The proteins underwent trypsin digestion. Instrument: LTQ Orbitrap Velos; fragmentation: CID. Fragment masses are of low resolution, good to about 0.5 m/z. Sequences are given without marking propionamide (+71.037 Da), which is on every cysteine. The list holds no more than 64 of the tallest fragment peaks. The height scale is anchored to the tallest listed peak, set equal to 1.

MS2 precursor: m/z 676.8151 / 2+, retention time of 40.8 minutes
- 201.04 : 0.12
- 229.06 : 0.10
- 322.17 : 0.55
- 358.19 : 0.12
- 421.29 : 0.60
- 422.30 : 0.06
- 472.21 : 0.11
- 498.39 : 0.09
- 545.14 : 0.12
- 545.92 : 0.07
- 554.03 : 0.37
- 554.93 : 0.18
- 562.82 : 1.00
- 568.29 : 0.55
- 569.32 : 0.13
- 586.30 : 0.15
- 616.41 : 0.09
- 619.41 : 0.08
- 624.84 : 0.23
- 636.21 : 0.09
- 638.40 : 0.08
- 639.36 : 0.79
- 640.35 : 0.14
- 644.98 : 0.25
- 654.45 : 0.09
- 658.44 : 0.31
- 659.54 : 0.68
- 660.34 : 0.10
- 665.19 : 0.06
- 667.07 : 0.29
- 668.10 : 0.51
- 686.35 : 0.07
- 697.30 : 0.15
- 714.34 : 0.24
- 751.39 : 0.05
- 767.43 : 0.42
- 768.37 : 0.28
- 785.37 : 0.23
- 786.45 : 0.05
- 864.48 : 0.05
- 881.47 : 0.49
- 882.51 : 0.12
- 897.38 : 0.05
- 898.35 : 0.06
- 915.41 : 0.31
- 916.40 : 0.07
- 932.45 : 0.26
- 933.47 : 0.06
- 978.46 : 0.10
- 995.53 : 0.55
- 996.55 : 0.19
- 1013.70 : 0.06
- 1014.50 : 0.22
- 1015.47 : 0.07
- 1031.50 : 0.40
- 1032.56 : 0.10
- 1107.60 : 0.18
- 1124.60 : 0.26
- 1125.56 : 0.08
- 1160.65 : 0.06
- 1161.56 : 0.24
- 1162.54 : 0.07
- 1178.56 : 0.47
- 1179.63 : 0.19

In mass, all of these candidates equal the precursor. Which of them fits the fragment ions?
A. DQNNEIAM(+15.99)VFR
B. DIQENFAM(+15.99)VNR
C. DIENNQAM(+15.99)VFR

The answer is DIENNQAM(+15.99)VFR, option C. Counting the matched b and y ions gives 16 for A, 7 for B and 20 for C.

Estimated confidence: 99%
Labelled peaks:
- 201.04: a2
- 229.06: b2
- 322.17: y2
- 358.19: b3
- 421.29: y3
- 422.30: y3+i
- 472.21: b4
- 498.39: y8^2
- 562.82: y9^2
- 568.29: y4
- 569.32: y4+i
- 586.30: b5
- 619.41: y10^2
- 639.36: y5
- 640.35: y5+i
- 668.10: precursor-H2O^2
- 686.35: a6
- 697.30: b6-NH3
- 714.34: b6
- 767.43: y6
- 785.37: b7
- 786.45: b7+i
- 864.48: y7-NH3
- 881.47: y7
- 882.51: y7+i
- 915.41: b8-NH3
- 916.40: b8-NH3+i
- 932.45: b8
- 933.47: b8+i
- 978.46: y8-NH3
- 995.53: y8
- 996.55: y8+i
- 1014.50: b9-NH3
- 1015.47: b9-NH3+i
- 1031.50: b9
- 1032.56: b9+i
- 1107.60: y9-NH3
- 1124.60: y9
- 1125.56: y9+i
- 1160.65: b10-H2O
- 1161.56: b10-NH3
- 1162.54: b10-NH3+i
- 1178.56: b10
- 1179.63: b10+i